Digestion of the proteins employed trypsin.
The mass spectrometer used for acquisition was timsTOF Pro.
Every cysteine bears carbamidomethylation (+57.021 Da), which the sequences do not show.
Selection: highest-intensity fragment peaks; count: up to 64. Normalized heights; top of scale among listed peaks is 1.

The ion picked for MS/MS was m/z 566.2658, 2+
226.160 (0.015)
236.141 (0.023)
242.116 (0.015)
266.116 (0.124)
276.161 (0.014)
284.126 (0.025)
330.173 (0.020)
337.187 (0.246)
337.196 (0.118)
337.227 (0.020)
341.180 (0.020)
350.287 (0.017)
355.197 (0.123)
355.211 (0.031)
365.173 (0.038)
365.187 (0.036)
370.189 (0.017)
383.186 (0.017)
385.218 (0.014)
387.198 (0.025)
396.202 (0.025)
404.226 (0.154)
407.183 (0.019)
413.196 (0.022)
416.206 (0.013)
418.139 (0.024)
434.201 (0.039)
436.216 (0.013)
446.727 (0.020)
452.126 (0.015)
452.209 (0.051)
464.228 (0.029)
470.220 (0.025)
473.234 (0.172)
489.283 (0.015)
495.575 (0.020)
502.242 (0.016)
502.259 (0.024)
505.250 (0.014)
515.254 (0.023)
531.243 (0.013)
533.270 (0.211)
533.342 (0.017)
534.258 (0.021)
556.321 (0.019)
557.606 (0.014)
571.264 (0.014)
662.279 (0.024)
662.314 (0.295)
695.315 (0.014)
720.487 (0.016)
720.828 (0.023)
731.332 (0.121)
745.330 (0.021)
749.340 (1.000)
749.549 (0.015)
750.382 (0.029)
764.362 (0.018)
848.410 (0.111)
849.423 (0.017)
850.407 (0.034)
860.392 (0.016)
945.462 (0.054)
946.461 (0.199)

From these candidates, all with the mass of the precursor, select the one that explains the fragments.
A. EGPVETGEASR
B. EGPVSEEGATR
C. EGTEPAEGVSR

The answer is B, EGPVSEEGATR. In terms of matched b and y ions, the counts are 6 for A, 11 for B and 2 for C.

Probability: 99%
Peak labels:
y2 276.16
y4 404.23
y5 533.27
y6 662.31
y7 749.34
y8 848.41
y9 945.46
y9^2 473.23
b3 284.13
b4 383.19
b5 470.22
y3-NH3 330.17
y4-NH3 387.20
y5-H2O 515.25
y7-H2O 731.33
y9-H2O^2 464.23
b3-H2O 266.12
b4-H2O 365.19
b5-H2O 452.21
a4 355.20
internal GPVS 341.18